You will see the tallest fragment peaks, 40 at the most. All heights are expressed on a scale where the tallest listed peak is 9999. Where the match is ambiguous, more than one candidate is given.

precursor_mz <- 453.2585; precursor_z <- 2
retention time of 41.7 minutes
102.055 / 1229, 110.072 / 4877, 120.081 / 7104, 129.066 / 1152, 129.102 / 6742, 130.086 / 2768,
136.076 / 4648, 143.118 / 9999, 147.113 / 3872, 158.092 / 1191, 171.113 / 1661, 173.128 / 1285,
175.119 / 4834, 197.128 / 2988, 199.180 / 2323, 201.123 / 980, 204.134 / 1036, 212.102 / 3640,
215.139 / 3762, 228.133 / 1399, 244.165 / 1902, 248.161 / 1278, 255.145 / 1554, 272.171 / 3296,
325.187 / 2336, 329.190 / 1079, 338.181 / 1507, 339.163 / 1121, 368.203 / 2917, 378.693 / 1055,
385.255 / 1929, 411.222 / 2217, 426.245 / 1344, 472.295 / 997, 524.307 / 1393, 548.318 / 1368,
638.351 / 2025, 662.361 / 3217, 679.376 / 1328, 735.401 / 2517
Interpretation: GLPNIYTK, probability 0.99
Modified residues: none | Elemental formula: C42H68N10O12 | Monoisotopic mass: 904.5018 Da | Precursor error: +0.7 ppm | Share of listed intensity explained: 43% | Backbone bonds with an ion: 6 of 7 | Protein: Serine/threonine-protein kinase RIO3 (Dmel\CG3008, Q9VR42) | Position in protein: 489-496 | Taxon: Drosophila melanogaster | Observed mass: 904.502 Da | Residues the ladder does not order: G1-L2
Peak labels: 143.118: a2+, 129.102: y1-H2O+, 136.076: imm. Y, 147.113: y1+, 368.203: y6++, 130.086: y1-NH3+, 735.401: y6+, 325.187: LPN internal, 411.222: y3+, 638.351: y5+, 171.113: b2+, 524.307: y4+, 248.161: y2+

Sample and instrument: The analysed material came from Drosophila melanogaster. Proteolysis was carried out with trypsin. Fragmentation by HCD; spectra measured on Q Exactive.